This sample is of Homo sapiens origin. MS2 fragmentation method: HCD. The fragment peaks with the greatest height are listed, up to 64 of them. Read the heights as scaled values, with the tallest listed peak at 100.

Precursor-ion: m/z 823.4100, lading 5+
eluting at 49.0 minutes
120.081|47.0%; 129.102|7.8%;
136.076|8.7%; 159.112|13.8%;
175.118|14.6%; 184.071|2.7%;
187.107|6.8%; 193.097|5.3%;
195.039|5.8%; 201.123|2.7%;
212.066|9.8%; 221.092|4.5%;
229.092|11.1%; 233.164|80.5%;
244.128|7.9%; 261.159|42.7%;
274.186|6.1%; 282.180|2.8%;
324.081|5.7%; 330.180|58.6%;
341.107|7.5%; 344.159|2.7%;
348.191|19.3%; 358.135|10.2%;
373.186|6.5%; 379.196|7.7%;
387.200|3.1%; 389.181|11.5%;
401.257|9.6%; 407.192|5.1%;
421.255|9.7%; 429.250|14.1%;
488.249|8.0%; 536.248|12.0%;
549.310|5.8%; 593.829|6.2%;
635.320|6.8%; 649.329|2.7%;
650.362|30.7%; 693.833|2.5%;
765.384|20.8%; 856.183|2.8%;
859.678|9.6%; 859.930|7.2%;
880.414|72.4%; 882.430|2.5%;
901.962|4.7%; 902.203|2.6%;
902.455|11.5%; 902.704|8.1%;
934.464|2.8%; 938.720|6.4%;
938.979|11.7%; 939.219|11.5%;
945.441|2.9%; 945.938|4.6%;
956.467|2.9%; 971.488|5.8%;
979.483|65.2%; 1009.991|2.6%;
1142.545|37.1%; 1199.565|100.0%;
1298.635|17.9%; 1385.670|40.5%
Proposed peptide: C[Carbamidomethyl]SHSMKYFFTSVSRPGRGEPRFISVGYVDDTQFVR
Chance of being right: 0.90
Elemental formula: C183H274N52O53S2
Precursor error: +8.5 ppm
Explained intensity: 74%
Cleavages seen: 12 of 34
Assigned peaks:
1199.57,y10
233.16,internal FI-28
880.41,y7
979.48,y8
330.18,internal FIS-18
120.08,imm(F)
261.16,internal FI
1385.67,y12
1142.55,y9
650.36,y5
765.38,y6
348.19,internal FIS
1298.64,y11
175.12,y1
159.11,internal SV-28
421.26,y3
136.08,imm(Y)
244.13,internal SVG
187.11,internal SV
274.19,y2
549.31,y4
193.10,internal GY-28
407.19,internal SVGY
221.09,internal GY
201.12,internal IS